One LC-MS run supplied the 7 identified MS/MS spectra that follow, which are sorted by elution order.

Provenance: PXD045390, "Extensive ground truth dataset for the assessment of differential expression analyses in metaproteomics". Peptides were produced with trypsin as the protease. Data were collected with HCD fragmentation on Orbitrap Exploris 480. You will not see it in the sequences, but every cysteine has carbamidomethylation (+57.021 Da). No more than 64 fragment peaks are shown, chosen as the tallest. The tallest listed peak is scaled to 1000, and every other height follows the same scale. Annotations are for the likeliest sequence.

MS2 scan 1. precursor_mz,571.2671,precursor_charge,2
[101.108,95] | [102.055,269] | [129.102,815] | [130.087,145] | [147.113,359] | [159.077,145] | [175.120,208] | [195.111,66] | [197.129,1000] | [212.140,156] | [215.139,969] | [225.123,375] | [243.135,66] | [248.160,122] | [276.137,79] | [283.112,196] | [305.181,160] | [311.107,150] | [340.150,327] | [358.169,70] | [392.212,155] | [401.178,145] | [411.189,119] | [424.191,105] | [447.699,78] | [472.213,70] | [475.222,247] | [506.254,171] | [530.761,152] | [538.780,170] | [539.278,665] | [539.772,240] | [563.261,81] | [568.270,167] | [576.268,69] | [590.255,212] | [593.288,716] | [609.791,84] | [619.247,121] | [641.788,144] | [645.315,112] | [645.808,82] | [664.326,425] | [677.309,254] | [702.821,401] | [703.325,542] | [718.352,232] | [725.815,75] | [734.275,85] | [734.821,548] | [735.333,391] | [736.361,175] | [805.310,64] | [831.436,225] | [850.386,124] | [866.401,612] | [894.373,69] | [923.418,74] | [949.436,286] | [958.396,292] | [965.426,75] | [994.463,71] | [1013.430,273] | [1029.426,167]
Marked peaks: a1 at 101.108, y1 at 175.120, b2-CH4SO at 212.140, b2 at 276.137, y4 at 475.222, y5 at 590.255, y6 at 703.325, y7 at 866.401, y8-CH4SO at 949.436, y8 at 1013.430
Peptide call: KM(ox)YLDANDR
Posterior probability: 90%
Chemical formula: C47H76N14O17S; Error: -3.2 ppm; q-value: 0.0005; Order not fixed by the main ion series: A6-D8
Likely interfering peptide: ELDAM(ox)REDAASNSGTK [z=3] - y1 at 147.113, b2 at 243.135, y2 at 248.160, y3 at 305.181, y4 at 392.212, y5 at 506.254, y6 at 593.288, y7 at 664.326, y9 at 850.386

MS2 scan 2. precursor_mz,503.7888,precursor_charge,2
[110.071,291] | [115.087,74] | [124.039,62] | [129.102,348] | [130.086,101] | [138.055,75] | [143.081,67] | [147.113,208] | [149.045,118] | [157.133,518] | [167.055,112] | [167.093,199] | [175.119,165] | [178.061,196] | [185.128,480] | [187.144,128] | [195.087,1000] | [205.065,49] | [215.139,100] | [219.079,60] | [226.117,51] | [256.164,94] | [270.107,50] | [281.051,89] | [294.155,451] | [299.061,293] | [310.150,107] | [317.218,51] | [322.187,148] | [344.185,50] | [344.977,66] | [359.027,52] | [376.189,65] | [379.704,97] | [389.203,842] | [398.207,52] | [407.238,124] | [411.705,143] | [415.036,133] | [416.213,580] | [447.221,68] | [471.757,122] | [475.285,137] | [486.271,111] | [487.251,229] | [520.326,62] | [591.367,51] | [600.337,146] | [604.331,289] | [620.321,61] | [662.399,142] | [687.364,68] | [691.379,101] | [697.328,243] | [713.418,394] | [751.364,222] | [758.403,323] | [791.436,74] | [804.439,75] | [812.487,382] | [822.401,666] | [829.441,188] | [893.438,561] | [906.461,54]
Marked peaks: imm. H at 110.071, y1-H2O at 129.102, y1-NH3 at 130.086, y1 at 147.113, a2 at 167.093, b2 at 195.087, internal-APG at 226.117, internal-PGD at 270.107, b3 at 294.155, y4-H2O at 398.207, b4 at 407.238, y4 at 416.213, y5 at 487.251, b5 at 520.326, b6 at 591.367, y6 at 600.337, y7 at 713.418, y8 at 812.487
Peptide call: GHVLIAPGDK
Posterior probability: 99%
Chemical formula: C45H75N13O13; Error: +2.3 ppm; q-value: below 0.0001; Order not fixed by the main ion series: G1-H2, P7-D9
Likely interfering peptide: IAAM(ox)ESAGIK [z=2] - b2 at 185.128, b3 at 256.164, y3 at 317.218, y5 at 475.285, y6 at 604.331, y7 at 751.364, y8 at 822.401, y9 at 893.438

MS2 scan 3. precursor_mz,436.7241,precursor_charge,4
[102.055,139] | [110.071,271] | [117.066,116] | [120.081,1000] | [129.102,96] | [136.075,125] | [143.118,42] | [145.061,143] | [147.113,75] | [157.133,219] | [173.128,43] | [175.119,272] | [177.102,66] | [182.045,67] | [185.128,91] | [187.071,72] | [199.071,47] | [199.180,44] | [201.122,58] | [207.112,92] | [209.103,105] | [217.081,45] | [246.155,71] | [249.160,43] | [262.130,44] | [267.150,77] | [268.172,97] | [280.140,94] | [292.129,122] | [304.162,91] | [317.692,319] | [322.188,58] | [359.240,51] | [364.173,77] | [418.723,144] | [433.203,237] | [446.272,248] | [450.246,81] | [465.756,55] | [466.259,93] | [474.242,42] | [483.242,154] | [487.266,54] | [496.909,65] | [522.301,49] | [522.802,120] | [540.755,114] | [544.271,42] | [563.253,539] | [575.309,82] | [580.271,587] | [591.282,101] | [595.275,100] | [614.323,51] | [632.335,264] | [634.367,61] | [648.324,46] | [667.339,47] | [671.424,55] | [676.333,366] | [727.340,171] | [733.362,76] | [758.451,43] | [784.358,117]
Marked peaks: imm. E at 102.055, imm. H at 110.071, imm. F at 120.081, a2 at 157.133, y1 at 175.119, b2 at 185.128, internal-AAH at 280.140, y5 2+ at 317.692, y7 2+ at 418.723, b5 at 450.246, y8-H2O 2+ at 474.242, y8 2+ at 483.242, y13 3+ at 496.909, y9 2+ at 540.755, y15 3+ at 544.271, y10 2+ at 591.282, y12 2+ at 676.333
Peptide call: LAAHGLTDESDGVFRR
Posterior probability: 99%
Chemical formula: C74H118N24O25; Error: -1.5 ppm; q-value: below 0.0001; Order not fixed by the main ion series: S10-D11, G12-R15
Likely interfering peptide: SGFFEER [z=2] - b2 at 145.061, b3 at 292.129, y2 at 304.162, y3 at 433.203, y4 at 580.271, y5 at 727.340, y6 at 784.358

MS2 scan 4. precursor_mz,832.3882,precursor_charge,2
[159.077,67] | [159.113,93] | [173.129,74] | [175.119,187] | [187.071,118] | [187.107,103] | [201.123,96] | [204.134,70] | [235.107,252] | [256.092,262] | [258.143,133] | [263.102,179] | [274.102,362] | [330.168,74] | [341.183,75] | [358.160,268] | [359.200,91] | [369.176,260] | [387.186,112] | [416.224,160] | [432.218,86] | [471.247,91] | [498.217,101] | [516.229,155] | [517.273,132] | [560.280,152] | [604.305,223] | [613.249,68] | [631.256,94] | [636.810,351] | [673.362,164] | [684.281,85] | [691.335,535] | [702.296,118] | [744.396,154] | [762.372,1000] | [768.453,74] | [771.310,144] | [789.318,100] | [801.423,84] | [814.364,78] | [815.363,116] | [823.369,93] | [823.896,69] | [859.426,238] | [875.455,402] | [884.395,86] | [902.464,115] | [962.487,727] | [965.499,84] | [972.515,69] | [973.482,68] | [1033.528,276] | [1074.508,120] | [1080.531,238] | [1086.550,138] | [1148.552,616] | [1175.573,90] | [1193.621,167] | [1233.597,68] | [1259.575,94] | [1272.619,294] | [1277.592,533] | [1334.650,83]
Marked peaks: a2 at 159.077, internal-SL-CO at 173.129, y1 at 175.119, b2 at 187.071, internal-SL at 201.123, b3-H2O at 256.092, b3 at 274.102, internal-SLE at 330.168, internal-LED at 358.160, y3 at 359.200, b4-H2O at 369.176, b4 at 387.186, y4 at 416.224, b5-H2O at 498.217, b5 at 516.229, y5 at 517.273, y6 at 604.305, b6-H2O at 613.249, b6 at 631.256, b7-H2O at 684.281, y7 at 691.335, b7 at 702.296, y8 at 762.372, b8-H2O at 771.310, b8 at 789.318, y9 at 875.455, b9-H2O at 884.395, y10 at 962.487, y11 at 1033.528, y12 at 1148.552, y13-H2O at 1259.575, y13 at 1277.592
Peptide call: DASLEDASIASSTGPSR
Posterior probability: 99%
Chemical formula: C66H110N20O30; Error: -4.7 ppm; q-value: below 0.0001; Order not fixed by the main ion series: D1-A2, P15-S16

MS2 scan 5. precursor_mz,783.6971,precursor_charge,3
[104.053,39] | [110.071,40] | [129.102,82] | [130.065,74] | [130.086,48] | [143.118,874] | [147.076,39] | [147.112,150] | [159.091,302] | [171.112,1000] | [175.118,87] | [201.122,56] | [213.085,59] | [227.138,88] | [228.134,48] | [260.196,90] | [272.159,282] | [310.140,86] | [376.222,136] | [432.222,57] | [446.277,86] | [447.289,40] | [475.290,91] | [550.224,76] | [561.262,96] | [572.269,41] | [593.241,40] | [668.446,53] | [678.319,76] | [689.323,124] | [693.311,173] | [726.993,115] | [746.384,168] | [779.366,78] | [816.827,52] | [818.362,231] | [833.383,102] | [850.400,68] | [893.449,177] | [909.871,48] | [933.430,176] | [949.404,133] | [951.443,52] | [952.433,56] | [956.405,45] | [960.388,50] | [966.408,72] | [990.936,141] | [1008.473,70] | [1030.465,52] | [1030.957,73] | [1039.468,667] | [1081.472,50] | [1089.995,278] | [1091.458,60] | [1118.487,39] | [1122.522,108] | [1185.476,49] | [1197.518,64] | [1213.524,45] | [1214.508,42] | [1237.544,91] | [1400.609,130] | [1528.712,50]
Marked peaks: imm. H at 110.071, y1-H2O at 129.102, y1-NH3 at 130.086, a2 at 143.118, y1 at 147.112, imm. W at 159.091, b2 at 171.112, internal-VT at 201.122, internal-PD at 213.085, y2 at 260.196, b3 at 272.159, y3 at 446.277, internal-PDAEH at 550.224, internal-PDAEHK at 678.319, y17 3+ at 693.311, y18 3+ at 726.993, y6 at 746.384, y13 2+ at 833.383, y7 at 893.449, y15 2+ at 933.430, y16 2+ at 990.936, y8 at 1008.473, y17-H2O 2+ at 1030.465, y17-NH3 2+ at 1030.957, y17 2+ at 1039.468, y18-NH3 2+ at 1081.472, y18 2+ at 1089.995, y9 at 1122.522, y10 at 1237.544, y11 at 1400.609, y12 at 1528.712
Peptide call: AVTPDAEHKYDNDFGNEWLK
Posterior probability: 99%
Chemical formula: C105H149N27O35; Error: -0.6 ppm; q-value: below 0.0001; Order not fixed by the main ion series: A1-V2, A6-E7, G15-E17
Likely interfering peptide: IGEVHDGAATM(ox)DWMEQEQER [z=3] - y1 at 175.118, y3 at 432.222, y4 at 561.262, y5 at 689.323, b8 at 779.366, y6 at 818.362, b9 at 850.400, y7 at 949.404

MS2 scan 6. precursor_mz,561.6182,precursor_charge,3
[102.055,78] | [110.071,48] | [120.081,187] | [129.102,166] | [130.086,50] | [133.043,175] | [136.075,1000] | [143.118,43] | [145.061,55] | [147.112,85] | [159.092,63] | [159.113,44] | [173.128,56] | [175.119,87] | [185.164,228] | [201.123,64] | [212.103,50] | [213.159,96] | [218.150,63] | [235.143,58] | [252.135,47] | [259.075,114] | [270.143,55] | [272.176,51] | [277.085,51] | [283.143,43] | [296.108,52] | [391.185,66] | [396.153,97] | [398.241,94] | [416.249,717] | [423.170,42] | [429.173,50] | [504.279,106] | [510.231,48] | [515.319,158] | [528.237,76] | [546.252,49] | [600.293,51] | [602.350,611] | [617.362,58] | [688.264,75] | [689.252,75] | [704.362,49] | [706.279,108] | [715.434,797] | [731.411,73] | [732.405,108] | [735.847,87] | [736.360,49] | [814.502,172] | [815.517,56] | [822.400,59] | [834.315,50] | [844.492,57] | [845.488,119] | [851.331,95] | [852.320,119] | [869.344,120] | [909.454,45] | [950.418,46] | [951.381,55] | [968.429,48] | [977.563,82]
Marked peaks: y1-H2O at 129.102, y1-NH3 at 130.086, imm. C(cam) at 133.043, imm. Y at 136.075, b2 at 145.061, y1 at 147.112, internal-VL-CO at 185.164, y2-NH3 at 201.123, internal-VL at 213.159, y2 at 218.150, internal-PTA-H2O at 252.135, internal-PTA at 270.143, y4-H2O at 398.241, y4 at 416.249, internal-VCY at 423.170, b5-H2O at 429.173, y5 at 515.319, b6-H2O at 528.237, b6 at 546.252, y6 at 602.350, b7-NH3 at 689.252, y13-NH3 2+ at 704.362, b7 at 706.279, y7 at 715.434, y8 at 814.502, b8-H2O at 851.331, b8-NH3 at 852.320, b8 at 869.344, b9-NH3 at 951.381, y9 at 977.563
Peptide call: SGNSTVCYVLSVPTAK
Posterior probability: 99%
Chemical formula: C72H119N19O25S; Error: -1.0 ppm; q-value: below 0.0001; Order not fixed by the main ion series: S1-G2, N3-V6, P13-T14

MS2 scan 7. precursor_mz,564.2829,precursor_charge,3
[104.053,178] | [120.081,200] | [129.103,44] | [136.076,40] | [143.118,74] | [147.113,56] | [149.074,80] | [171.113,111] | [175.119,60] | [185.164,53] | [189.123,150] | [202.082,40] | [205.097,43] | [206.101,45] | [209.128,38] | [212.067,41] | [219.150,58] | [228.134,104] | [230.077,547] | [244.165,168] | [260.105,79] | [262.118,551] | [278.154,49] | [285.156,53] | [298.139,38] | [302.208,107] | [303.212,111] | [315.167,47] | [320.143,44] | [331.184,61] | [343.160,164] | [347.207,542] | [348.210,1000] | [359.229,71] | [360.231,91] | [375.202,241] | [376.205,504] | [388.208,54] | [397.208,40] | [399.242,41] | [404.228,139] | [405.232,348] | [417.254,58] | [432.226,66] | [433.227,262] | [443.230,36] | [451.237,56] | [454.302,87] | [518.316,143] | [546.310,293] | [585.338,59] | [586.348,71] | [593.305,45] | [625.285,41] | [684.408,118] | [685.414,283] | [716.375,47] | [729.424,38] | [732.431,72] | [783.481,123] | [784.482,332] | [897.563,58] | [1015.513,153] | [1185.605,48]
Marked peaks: imm. M at 104.053, imm. F at 120.081, y1 at 175.119, b2 at 260.105, y10 2+ at 593.305, y12 2+ at 716.375, y6 at 729.424, y10 at 1185.605
Peptide call: MQFVFDGHNDVLLR
Posterior probability: 90%
Chemical formula: C76H115N21O21S; Error: -1.7 ppm; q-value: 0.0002; Order not fixed by the main ion series: M1-Q2, F3-V4, F5-H8, N9-L13
Likely interfering peptide: DNIVVMPLPK [z=2] - y1 at 147.113, b2 at 230.077, y2 at 244.165, b3 at 343.160, y4 at 454.302, y6 at 684.408, y7 at 783.481